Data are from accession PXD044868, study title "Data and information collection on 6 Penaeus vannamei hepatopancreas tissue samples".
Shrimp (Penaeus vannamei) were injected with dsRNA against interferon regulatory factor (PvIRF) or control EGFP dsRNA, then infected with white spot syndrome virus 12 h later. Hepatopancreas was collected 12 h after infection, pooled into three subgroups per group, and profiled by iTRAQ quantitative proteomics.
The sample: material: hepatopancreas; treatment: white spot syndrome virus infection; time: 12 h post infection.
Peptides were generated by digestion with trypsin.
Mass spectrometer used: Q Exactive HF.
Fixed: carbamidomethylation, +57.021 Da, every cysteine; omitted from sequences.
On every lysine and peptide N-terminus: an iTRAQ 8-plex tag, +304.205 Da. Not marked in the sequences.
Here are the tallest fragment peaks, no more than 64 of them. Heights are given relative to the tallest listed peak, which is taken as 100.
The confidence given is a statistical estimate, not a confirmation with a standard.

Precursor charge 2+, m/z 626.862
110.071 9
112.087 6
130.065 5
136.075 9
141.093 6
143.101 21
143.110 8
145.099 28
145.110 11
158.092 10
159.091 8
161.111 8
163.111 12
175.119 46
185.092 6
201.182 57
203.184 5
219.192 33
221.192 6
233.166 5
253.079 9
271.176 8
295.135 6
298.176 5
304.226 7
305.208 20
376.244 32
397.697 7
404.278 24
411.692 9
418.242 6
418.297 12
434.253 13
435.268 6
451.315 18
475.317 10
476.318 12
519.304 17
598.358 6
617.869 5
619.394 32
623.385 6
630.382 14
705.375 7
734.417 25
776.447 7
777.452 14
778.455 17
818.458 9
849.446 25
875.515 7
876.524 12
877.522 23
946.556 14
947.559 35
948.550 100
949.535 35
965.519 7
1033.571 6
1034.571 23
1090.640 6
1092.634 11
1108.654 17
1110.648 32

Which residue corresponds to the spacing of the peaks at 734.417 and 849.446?
The spacing comes out at 115.029. That corresponds to asparagine (N) with deamidation, residue mass 115.027.

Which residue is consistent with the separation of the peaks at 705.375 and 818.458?
For a gap of 113.083, the match is leucine or isoleucine (L/I), with residue mass 113.084.

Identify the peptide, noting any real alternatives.
VN(+0.98)DALFIR 0.99

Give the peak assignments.
175.119 y1 +R | 435.268 y3 +FI | 619.394 y5 +AL | 734.417 y6 +D | 849.446 y7 +N(+0.98) | 404.278 b1 +V | 519.304 b2 +N(+0.98) | 705.375 b4 +DA | 818.458 b5 +L | 965.519 b6 +F | 158.092 y1-17 | 271.176 y2-17 | 418.242 y3-17 | 617.869 precursor-18^2 | 112.087 imm(R-17)

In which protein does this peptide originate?
Dystroglycan 1 (C7M84_010936, A0A3R7M210), residues 709 to 716.

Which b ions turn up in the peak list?
b1, b2, b4, b5 and b6.